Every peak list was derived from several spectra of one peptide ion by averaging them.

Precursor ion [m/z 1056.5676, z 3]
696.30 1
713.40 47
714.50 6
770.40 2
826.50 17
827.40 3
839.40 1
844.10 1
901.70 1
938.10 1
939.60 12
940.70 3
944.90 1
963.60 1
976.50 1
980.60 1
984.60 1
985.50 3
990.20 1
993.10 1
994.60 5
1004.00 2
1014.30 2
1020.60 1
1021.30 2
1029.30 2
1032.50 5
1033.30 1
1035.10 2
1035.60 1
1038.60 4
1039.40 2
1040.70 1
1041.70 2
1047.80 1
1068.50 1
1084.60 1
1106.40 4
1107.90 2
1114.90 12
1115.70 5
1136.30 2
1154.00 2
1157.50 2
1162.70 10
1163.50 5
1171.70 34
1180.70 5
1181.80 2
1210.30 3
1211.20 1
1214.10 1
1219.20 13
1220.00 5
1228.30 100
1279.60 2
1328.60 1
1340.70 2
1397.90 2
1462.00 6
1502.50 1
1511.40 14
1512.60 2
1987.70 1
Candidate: AIC[+57.0215]ILNHPIPNTDNLDSVQIIIPQNQVK
Posterior probability: 90%
Elemental formula: C139H231N39O43S
Calculated mass: 3166.6809 Da
Matched intensity: 78%
Bonds covered: 8 of 27
Protein: Probable secretory pathway GDP dissociation inhibitor 1 (gdi1, Q10305)
Protein positions: 300-327
Protein's organism: Schizosaccharomyces pombe
Peak identities:
| m/z | ion |
|---|---|
| 713.40 | y6+ |
| 826.50 | y7+ |
| 939.60 | y8+ |
| 1180.70 | y10+ |
| 1032.50 | b9+ |
| 994.60 | b18++ |
| 1114.90 | b20++ |
| 1171.70 | b21++ |
| 1228.30 | b22++ |
| 1340.70 | b24++ |
| 1462.00 | b26++ |
| 1511.40 | b27++ |
| 985.50 | b18-H2O++ |
| 1219.20 | b22-H2O++ |
| 1162.70 | y10-H2O+ or b21-H2O++ |
| 714.50 | y6+ 13C |
| 827.40 | y7+ 13C |
| 940.70 | y8+ 13C |
| 1033.30 | b9+ 13C |
| 1181.80 | y10+ 13C |

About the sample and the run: Species of origin: Schizosaccharomyces pombe. Dissociation method: CID. Fragment m/z values are accurate only to about 0.5.